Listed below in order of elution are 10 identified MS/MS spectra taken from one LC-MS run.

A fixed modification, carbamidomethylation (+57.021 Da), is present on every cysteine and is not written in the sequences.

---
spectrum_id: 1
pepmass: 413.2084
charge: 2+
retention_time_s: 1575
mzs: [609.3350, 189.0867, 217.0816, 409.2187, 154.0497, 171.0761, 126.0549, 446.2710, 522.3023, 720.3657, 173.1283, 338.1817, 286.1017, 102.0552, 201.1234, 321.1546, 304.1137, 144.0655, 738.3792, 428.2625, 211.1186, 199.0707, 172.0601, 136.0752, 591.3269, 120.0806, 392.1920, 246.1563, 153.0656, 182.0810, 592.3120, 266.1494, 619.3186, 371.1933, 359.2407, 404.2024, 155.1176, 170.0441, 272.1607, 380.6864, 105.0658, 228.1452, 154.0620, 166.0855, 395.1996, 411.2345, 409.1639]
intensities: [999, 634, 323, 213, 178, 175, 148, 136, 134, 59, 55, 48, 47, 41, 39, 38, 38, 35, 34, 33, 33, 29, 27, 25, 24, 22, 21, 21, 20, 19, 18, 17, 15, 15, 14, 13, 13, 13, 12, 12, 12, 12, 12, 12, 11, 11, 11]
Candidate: SESLARY, 0.99
Explained intensity: 75% | Order not shown by the fragments: none
Peak annotations:
  182.0810 y1 +Y
  338.1817 y2 +R
  409.2187 y3 +A
  522.3023 y4 +L
  609.3350 y5 +S
  738.3792 y6 +E
  217.0816 b2 +SE
  304.1137 b3 +S
  321.1546 y2-NH3
  392.1920 y3-NH3
  591.3269 y5-H2O
  592.3120 y5-NH3
  720.3657 y6-H2O
  199.0707 b2-H2O
  286.1017 b3-H2O
  189.0867 a2
  404.2024 prec-H2O^2
  173.1283 internal SL-CO
  201.1234 internal SL
  228.1452 internal AR
  272.1607 internal SLA
  428.2625 internal SLAR
  102.0552 imm E
  136.0752 imm Y

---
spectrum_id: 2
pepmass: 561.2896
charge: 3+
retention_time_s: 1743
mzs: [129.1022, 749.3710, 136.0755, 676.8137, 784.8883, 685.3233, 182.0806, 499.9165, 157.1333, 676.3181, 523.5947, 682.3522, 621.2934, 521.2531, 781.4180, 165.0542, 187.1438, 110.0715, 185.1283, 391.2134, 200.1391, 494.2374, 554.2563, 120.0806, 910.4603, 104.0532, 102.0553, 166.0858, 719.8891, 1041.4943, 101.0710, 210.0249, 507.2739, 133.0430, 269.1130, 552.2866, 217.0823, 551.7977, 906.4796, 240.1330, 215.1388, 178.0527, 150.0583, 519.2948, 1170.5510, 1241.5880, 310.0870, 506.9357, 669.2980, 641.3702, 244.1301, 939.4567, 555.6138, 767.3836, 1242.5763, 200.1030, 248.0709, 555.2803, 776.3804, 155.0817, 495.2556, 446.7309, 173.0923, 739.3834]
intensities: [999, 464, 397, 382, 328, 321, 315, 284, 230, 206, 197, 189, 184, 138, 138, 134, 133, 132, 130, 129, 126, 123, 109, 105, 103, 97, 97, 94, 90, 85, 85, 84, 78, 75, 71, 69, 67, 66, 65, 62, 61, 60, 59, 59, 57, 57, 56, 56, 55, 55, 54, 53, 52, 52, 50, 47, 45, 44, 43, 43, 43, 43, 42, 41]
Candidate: LAKQAEMEVKRESY, 0.99
Explained intensity: 62% | Protein match: UBX domain-containing protein 4 (UBXN4, Q92575) | Order not shown by the fragments: R11-E12
Peak annotations:
  182.0806 y1 +Y
  269.1130 y2 +S
  554.2563 y4 +RE
  682.3522 y5 +K
  781.4180 y6 +V
  391.2134 y6^2
  910.4603 y7 +E
  1041.4943 y8 +M
  521.2531 y8^2
  1170.5510 y9 +E
  1241.5880 y10 +A
  621.2934 y10^2
  685.3233 y11^2 +Q
  749.3710 y12^2 +K
  499.9165 y12^3
  784.8883 y13^2 +A
  523.5947 y13^3
  185.1283 b2 +LA
  446.7309 y7-H2O^2
  676.3181 y11-H2O^2
  676.8137 y11-NH3^2
  776.3804 y13-NH3^2
  157.1333 a2
  555.2803 prec-H2O^3
  555.6138 prec-NH3^3
  200.1030 internal QA
  200.1391 internal AK
  217.0823 internal ES
  101.0710 imm Q
  102.0553 imm E
  104.0532 imm M
  136.0755 imm Y

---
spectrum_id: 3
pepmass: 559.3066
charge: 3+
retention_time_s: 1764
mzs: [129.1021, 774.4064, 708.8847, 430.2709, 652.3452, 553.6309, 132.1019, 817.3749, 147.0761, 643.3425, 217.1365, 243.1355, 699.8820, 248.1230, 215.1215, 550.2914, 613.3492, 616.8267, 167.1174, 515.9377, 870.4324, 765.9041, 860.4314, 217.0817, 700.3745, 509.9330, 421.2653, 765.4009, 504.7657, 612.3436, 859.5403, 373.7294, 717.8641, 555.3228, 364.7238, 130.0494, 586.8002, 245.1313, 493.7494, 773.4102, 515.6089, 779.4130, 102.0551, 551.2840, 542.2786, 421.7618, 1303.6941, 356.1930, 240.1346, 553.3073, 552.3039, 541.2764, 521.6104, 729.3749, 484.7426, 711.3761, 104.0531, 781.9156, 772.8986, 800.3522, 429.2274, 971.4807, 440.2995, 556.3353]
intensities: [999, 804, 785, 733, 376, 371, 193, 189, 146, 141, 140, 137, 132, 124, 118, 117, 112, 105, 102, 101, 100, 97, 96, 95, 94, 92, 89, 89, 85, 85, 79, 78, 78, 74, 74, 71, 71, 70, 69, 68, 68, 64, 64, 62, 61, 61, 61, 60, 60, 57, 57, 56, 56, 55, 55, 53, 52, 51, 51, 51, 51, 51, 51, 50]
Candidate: KMLAEEDKRKVSEL, 0.99
Explained intensity: 60% | Protein match: Golgin subfamily A member 4 (GOLGA4, Q13439) | Order not shown by the fragments: E6-D7, K8-R9, K10-E13
Peak annotations:
  132.1019 y1 +L
  859.5403 y7
  430.2709 y7^2
  552.3039 y9^2 +ED
  616.8267 y10^2 +E
  1303.6941 y11 +A
  652.3452 y11^2
  708.8847 y12^2 +L
  774.4064 y13^2 +M
  817.3749 b7
  551.2840 b9^2 +KR
  772.8986 b13^2
  243.1355 y2-H2O
  429.2274 y4-H2O
  421.2653 y7-H2O^2
  421.7618 y7-NH3^2
  643.3425 y11-H2O^2
  700.3745 y12-NH3^2
  765.4009 y13-H2O^2
  765.9041 y13-NH3^2
  800.3522 b7-NH3
  542.2786 b9-H2O^2
  699.8820 b12-NH3^2
  553.3073 prec-H2O^3
  553.6309 prec-NH3^3
  217.0817 internal SE
  217.1365 internal ML-CO
  245.1313 internal ML
  102.0551 imm E
  104.0531 imm M

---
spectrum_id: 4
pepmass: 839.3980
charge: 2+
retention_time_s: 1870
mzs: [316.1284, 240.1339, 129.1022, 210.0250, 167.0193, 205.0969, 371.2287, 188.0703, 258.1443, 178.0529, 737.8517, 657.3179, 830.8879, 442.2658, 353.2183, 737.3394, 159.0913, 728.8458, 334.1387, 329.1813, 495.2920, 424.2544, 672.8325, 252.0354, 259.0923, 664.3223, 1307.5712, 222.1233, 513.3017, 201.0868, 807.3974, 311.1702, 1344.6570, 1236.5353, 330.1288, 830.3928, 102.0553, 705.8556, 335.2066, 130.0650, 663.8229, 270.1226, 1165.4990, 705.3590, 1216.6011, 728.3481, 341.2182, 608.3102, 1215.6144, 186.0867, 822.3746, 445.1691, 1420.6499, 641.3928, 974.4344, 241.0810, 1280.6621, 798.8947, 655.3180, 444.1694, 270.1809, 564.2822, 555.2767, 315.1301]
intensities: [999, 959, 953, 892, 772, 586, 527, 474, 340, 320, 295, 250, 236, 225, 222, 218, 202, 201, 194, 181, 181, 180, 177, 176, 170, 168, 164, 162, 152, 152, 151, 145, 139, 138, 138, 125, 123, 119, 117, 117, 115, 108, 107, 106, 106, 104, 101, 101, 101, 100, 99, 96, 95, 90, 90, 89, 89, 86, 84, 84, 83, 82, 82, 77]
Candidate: EKLAAKNM(ox)QNAEEW, 0.99
Explained intensity: 57% | Protein match: Neurofilament light polypeptide (NEFL, P07196) | Order not shown by the fragments: E1-K2, N7-A11
Peak annotations:
  205.0969 y1 +W
  334.1387 y2 +E
  1165.4990 y9
  1236.5353 y10 +A
  1307.5712 y11 +A
  1420.6499 y12 +L
  258.1443 b2 +EK
  371.2287 b3 +L
  442.2658 b4 +A
  513.3017 b5 +A
  641.3928 b6 +K
  1215.6144 b11
  608.3102 b11^2
  1344.6570 b12 +E
  672.8325 b12^2
  316.1284 y2-H2O
  445.1691 y3-H2O
  240.1339 b2-H2O
  353.2183 b3-H2O
  424.2544 b4-H2O
  495.2920 b5-H2O
  564.2822 b10-NH3^2
  1280.6621 b12-CH4SO
  663.8229 b12-H2O^2
  664.3223 b12-NH3^2
  728.3481 b13-H2O^2
  728.8458 b13-NH3^2
  102.0553 a1
  807.3974 prec-CH4SO^2
  830.3928 prec-H2O^2
  830.8879 prec-NH3^2
  186.0867 internal NA
  201.0868 internal AE
  241.0810 internal EE-H2O
  259.0923 internal EE
  315.1301 internal NAE
  330.1288 internal AEE
  444.1694 internal NAEE
  159.0913 imm W

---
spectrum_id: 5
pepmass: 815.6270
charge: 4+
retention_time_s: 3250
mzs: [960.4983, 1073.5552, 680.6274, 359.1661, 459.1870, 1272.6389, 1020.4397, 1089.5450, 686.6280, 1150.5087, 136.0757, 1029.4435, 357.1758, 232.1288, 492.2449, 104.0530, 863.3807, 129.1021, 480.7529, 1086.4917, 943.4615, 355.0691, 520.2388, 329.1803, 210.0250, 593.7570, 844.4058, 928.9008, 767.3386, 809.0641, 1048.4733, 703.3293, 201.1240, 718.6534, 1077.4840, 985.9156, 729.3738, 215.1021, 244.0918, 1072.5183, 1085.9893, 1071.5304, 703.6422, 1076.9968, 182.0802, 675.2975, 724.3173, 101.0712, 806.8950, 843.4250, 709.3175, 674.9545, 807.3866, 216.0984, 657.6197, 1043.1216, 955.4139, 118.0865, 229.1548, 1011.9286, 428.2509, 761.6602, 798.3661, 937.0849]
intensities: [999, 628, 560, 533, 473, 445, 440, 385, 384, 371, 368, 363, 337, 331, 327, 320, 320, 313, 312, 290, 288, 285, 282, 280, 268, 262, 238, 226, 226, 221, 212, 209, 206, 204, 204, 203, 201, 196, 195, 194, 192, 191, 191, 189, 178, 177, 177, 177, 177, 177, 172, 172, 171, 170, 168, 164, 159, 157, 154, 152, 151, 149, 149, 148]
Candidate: EGQAHGADRSGKDGVMEMNSIEPAKETTTNV, 0.90
Explained intensity: 53% | Protein match: Solute carrier family 2, facilitated glucose transporter member 3 (SLC2A3, P11169) | Order not shown by the fragments: E1-E17, P23-T29
Peak annotations:
  118.0865 y1 +V
  232.1288 y2 +N
  960.4983 y9
  480.7529 y9^2
  1089.5450 y10 +E
  863.3807 b17^2
  928.9008 b18^2 +M
  985.9156 b19^2 +N
  657.6197 b19^3
  1029.4435 b20^2 +S
  686.6280 b20^3
  1085.9893 b21^2 +I
  724.3173 b21^3
  1150.5087 b22^2 +E
  767.3386 b22^3
  215.1021 y2-NH3
  943.4615 y9-NH3
  1071.5304 y10-H2O
  1072.5183 y10-NH3
  1272.6389 y12-NH3
  675.2975 b14-NH3^2
  1020.4397 b20-H2O^2
  1077.4840 b21-NH3^2
  201.1240 internal SI
  216.0984 internal TN
  244.0918 internal GAD
  329.1803 internal AKE
  359.1661 internal DRS
  101.0712 imm Q
  104.0530 imm M
  1086.4917 b21^2 M+1

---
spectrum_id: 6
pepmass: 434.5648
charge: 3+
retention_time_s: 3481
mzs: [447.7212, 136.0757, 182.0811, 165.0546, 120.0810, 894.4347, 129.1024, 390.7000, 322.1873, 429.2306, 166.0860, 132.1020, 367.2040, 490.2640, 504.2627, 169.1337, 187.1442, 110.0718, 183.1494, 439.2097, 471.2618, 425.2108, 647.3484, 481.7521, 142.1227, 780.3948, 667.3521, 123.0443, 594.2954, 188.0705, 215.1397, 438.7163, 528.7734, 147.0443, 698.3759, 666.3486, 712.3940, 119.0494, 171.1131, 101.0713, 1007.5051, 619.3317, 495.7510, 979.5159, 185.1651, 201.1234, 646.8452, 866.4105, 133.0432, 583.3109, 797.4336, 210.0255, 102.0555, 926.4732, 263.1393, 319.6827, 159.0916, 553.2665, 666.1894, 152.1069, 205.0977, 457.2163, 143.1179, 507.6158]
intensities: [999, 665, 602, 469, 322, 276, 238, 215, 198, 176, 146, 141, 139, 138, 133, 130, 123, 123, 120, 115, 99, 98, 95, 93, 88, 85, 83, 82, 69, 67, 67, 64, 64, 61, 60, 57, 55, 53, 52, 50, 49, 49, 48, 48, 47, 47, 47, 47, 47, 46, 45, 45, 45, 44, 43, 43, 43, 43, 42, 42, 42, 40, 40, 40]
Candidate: CHRVINNLLY, 0.99
Explained intensity: 44% | Protein match: PRA1 family protein 2 (PRAF2, O60831) | Order not shown by the fragments: C1-V4
Peak annotations:
  182.0811 y1 +Y
  553.2665 b4
  666.3486 b5 +I
  780.3948 b6 +N
  390.7000 b6^2
  894.4347 b7 +N
  447.7212 b7^2
  504.2627 b8^2 +L
  438.7163 b7-H2O^2
  439.2097 b7-NH3^2
  495.7510 b8-NH3^2
  133.0432 a1
  110.0718 imm H
  136.0757 imm Y

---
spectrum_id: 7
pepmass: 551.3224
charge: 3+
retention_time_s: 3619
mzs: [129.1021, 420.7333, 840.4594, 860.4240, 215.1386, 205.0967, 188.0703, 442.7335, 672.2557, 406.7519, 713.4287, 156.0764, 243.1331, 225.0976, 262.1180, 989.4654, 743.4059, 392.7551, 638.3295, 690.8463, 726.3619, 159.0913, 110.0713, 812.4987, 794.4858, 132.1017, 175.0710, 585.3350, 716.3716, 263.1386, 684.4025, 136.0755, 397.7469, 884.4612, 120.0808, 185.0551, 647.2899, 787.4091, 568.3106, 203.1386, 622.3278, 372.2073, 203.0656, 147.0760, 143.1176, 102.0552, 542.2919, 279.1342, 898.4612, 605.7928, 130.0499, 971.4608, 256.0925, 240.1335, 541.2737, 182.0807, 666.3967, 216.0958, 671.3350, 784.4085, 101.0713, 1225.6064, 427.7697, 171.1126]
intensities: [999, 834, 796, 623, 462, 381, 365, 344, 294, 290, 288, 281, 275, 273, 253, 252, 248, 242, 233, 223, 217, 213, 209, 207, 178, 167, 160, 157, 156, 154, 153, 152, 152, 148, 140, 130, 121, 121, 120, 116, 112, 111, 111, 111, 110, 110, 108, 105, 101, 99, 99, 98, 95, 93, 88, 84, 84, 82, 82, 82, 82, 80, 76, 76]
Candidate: KSQLQKVPPEWKAL, 0.90
Explained intensity: 33% | Protein match: Fibrinogen alpha chain (FGA, P02671) | Order not shown by the fragments: K1-Q5, P9-K12
Peak annotations:
  132.1017 y1 +L
  203.1386 y2 +A
  743.4059 y6
  372.2073 y6^2
  840.4594 y7 +P
  420.7333 y7^2
  585.3350 b5
  713.4287 b6 +K
  812.4987 b7 +V
  406.7519 b7^2
  568.3106 b5-NH3
  794.4858 b7-H2O
  397.7469 b7-H2O^2
  541.2737 internal PEWK
  638.3295 internal PPEWK
  101.0713 imm Q
  102.0552 imm E
  159.0913 imm W

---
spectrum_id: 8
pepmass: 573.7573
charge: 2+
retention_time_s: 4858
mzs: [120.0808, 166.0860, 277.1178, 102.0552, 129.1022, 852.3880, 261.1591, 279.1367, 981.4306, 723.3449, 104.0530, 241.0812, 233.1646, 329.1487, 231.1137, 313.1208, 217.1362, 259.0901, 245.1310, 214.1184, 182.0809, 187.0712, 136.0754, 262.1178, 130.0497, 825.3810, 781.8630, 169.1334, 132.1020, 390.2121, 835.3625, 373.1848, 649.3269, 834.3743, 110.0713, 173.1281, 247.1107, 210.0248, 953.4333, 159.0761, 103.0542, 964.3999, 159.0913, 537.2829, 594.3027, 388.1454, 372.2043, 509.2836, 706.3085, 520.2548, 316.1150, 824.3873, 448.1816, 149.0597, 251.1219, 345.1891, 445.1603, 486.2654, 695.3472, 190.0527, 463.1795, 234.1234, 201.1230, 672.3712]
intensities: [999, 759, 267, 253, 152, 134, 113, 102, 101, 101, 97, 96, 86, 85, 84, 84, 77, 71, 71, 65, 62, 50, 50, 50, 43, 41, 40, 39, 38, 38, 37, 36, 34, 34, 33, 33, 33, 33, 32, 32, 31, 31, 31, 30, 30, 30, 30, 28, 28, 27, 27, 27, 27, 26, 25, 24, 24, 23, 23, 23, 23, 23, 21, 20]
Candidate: KFNFGEEEF, 0.99
Explained intensity: 65% | Protein match: ATP-dependent RNA helicase DDX1 (DDX1, Q92499) | Order not shown by the fragments: K1-N3
Peak annotations:
  166.0860 y1 +F
  390.2121 b3 +KFN
  537.2829 b4 +F
  594.3027 b5 +G
  723.3449 b6 +E
  852.3880 b7 +E
  981.4306 b8 +E
  277.1178 y2-H2O
  372.2043 b3-H2O
  373.1848 b3-NH3
  520.2548 b4-NH3
  834.3743 b7-H2O
  835.3625 b7-NH3
  964.3999 b8-NH3
  509.2836 a4
  695.3472 a6
  824.3873 a7
  953.4333 a8
  159.0761 internal GE-CO
  187.0712 internal GE
  234.1234 internal FN-CO
  241.0812 internal EE-H2O
  259.0901 internal EE
  262.1178 internal FN
  316.1150 internal GEE
  448.1816 internal NFGE
  463.1795 internal FGEE
  102.0552 imm E
  120.0808 imm F

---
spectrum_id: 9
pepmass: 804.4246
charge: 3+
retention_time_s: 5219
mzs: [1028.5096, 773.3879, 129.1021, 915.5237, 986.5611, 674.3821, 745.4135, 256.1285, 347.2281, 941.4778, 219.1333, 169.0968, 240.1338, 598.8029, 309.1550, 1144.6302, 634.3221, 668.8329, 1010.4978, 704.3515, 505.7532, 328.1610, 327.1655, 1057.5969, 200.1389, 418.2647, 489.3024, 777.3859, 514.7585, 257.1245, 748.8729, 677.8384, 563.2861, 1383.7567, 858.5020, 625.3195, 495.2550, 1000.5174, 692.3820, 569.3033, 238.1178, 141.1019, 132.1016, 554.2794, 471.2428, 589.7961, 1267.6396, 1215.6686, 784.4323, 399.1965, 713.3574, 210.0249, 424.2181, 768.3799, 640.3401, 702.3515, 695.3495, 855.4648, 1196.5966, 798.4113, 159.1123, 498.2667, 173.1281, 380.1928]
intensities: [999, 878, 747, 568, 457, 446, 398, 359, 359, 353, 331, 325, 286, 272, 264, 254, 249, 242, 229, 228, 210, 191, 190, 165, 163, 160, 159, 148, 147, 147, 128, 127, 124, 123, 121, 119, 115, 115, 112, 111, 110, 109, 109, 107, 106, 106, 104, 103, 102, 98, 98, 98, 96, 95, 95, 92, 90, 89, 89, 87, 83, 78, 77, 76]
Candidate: SVGRQSSAPASPAASAAGLAGQAAKSL, 0.99
Explained intensity: 85% | Order not shown by the fragments: S1-S7, P9-A10, G21-Q22
Peak annotations:
  132.1016 y1 +L
  219.1333 y2 +S
  347.2281 y3 +K
  418.2647 y4 +A
  489.3024 y5 +A
  674.3821 y7 +GQ
  745.4135 y8 +A
  858.5020 y9 +L
  915.5237 y10 +G
  986.5611 y11 +A
  1057.5969 y12 +A
  1144.6302 y13 +S
  1215.6686 y14 +A
  1383.7567 y16 +PA
  692.3820 y16^2
  855.4648 y20^2
  702.3515 b7
  773.3879 b8 +A
  941.4778 b10 +PA
  471.2428 b10^2
  1028.5096 b11 +S
  514.7585 b11^2
  563.2861 b12^2 +P
  1196.5966 b13 +A
  598.8029 b13^2
  1267.6396 b14 +A
  634.3221 b14^2
  677.8384 b15^2 +S
  713.3574 b16^2 +A
  748.8729 b17^2 +A
  777.3859 b18^2 +G
  169.0968 b2-H2O
  1010.4978 b11-H2O
  505.7532 b11-H2O^2
  554.2794 b12-H2O^2
  589.7961 b13-H2O^2
  625.3195 b14-H2O^2
  668.8329 b15-H2O^2
  704.3515 b16-H2O^2
  768.3799 b18-H2O^2
  159.1123 a2
  1000.5174 a11
  200.1389 internal AK
  238.1178 internal SAP-H2O
  240.1338 internal APA
  256.1285 internal SAP
  257.1245 internal AGQ
  327.1655 internal SAPA
  328.1610 internal AGQA
  424.2181 internal PASPA
  495.2550 internal PASPAA

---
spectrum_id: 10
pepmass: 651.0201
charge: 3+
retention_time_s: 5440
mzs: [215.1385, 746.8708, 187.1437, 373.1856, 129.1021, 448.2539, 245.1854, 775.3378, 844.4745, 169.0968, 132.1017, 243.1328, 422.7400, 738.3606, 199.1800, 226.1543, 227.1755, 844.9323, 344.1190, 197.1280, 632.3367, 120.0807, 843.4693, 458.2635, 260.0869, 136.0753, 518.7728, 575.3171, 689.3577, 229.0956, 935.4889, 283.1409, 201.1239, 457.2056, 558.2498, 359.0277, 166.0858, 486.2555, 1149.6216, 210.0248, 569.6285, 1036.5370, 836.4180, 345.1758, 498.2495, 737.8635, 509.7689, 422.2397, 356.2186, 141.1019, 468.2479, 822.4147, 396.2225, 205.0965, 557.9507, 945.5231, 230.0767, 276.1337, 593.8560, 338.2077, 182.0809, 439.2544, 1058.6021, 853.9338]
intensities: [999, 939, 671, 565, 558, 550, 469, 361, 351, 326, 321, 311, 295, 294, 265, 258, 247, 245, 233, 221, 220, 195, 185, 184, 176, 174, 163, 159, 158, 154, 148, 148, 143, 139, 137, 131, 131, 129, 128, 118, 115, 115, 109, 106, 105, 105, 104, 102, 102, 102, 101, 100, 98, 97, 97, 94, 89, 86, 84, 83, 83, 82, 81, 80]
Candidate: KNSKYNSLTINNDITLL, 0.99
Explained intensity: 33% | Protein match: Chymotrypsinogen A (P00766) | Order not shown by the fragments: K1-S7, I14-T15
Peak annotations:
  132.1017 y1 +L
  245.1854 y2 +L
  822.4147 b7
  935.4889 b8 +L
  468.2479 b8^2
  1036.5370 b9 +T
  518.7728 b9^2
  1149.6216 b10 +I
  575.3171 b10^2
  632.3367 b11^2 +N
  689.3577 b12^2 +N
  746.8708 b13^2 +D
  853.9338 b15^2 +IT
  227.1755 y2-H2O
  509.7689 b9-H2O^2
  737.8635 b13-H2O^2
  738.3606 b13-NH3^2
  844.9323 b15-H2O^2
  344.1190 internal NND
  457.2056 internal INND
  136.0753 imm Y

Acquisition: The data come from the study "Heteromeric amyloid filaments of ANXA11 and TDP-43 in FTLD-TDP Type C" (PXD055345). Species: Homo sapiens. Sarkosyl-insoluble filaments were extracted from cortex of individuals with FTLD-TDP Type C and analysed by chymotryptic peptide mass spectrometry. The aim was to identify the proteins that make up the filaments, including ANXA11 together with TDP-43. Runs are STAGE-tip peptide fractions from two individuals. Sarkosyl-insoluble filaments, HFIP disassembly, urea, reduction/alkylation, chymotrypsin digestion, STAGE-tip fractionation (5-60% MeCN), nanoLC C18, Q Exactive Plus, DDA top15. Sample conditions: material: prefrontal cortex, sarkosyl-insoluble filament extract; clinical group: FTLD-TDP type C; extract: sarkosyl-insoluble, chymotrypsin digest; fraction: 1. Enzyme used for proteolysis: chymotrypsin. The instrument was Q Exactive Plus, and the fragmentation method was HCD.